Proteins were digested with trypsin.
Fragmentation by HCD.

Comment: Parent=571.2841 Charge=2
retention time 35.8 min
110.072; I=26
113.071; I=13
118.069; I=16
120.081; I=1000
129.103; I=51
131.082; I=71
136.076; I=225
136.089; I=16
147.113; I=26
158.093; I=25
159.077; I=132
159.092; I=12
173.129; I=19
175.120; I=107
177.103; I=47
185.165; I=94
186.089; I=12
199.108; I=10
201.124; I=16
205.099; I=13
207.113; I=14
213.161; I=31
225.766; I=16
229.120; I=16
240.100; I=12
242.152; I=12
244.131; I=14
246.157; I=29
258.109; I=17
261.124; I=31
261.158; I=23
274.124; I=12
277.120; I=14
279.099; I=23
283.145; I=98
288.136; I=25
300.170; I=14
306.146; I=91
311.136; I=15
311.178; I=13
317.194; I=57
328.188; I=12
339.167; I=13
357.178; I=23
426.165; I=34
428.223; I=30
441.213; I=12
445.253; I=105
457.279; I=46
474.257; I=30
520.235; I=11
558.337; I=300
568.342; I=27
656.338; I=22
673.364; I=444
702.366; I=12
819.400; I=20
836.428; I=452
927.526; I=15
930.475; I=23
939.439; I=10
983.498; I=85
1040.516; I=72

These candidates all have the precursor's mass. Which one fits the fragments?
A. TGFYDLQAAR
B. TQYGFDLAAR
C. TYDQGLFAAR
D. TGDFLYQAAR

Best fit: A
The matched b and y ions number 11 for A, 4 for B, 4 for C and 7 for D.

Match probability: 99%
Peak identities: 120.081 Imm-F, 131.082 a2, 136.076 Imm-Y, 158.093 y1-NH3, 159.077 b2, 175.120 y1, 177.103 internal GF-CO, 201.124 internal DL-CO, 205.099 internal GF, 229.120 internal DL, 242.152 internal LQ, 246.157 y2, 279.099 internal YD, 288.136 b3-H2O, 300.170 y3-NH3, 306.146 b3, 317.194 y3, 357.178 internal DLQ, 426.165 internal FYD, 428.223 y4-NH3, 445.253 y4, 558.337 y5, 656.338 y6-NH3, 673.364 y6, 819.400 y7-NH3, 836.428 y7, 983.498 y8, 1040.516 y9